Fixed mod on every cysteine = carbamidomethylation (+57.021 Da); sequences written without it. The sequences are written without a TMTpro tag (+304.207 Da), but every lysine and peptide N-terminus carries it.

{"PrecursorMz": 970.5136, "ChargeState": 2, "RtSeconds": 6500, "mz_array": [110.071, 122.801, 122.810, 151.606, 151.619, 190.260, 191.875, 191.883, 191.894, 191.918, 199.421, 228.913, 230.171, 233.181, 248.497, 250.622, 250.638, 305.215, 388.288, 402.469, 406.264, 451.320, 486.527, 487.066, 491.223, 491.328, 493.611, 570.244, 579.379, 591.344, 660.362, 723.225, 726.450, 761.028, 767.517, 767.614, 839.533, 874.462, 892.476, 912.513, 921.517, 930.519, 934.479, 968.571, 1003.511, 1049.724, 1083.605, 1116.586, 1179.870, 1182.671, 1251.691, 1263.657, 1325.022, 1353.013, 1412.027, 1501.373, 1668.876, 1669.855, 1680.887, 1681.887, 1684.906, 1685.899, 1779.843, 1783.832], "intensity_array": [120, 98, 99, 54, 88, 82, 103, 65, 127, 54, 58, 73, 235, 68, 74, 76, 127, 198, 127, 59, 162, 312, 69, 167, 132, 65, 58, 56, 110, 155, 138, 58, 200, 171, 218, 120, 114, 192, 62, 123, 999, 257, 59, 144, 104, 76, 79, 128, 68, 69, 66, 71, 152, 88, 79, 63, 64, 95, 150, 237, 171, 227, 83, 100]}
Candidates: {"TGQS(+79.97)VDELFQK": 0.99}
Modifications: phosphorylation on S4
Mass error: +9.1 ppm
Share of listed intensity explained: 39%
Backbone bonds with an ion: 9 of 10
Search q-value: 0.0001
Source protein: Ras-related protein Rab-24 (Rab24, P35290)
Location: 157-167
Neutral mass: 1939.013 Da
Residues whose order the peaks leave open: G2-Q3
Ions assigned: {"intact tag": 305.215, "b1+": 406.264, "y1+": 451.320, "y2+": 579.379, "b3+": 591.344, "b4-H3PO4+": 660.362, "y3+": 726.450, "y4+": 839.533, "b6-H3PO4+": 874.462, "precursor-H3PO4++": 921.517, "y5+": 968.571, "b7-H3PO4+": 1003.511, "y6+": 1083.605, "b8-H3PO4+": 1116.586, "y7+": 1182.671, "y8-H3PO4+": 1251.691, "b9-H3PO4+": 1263.657}

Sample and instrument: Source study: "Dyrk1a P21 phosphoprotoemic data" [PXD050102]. The sample comes from Mus musculus. Sample conditions: material: whole brain; time: postnatal day 21; extract: phosphopeptide immunoaffinity enrichment. Protease for the digest: trypsin. Peptides were fragmented with HCD and the spectra were recorded on Orbitrap Fusion.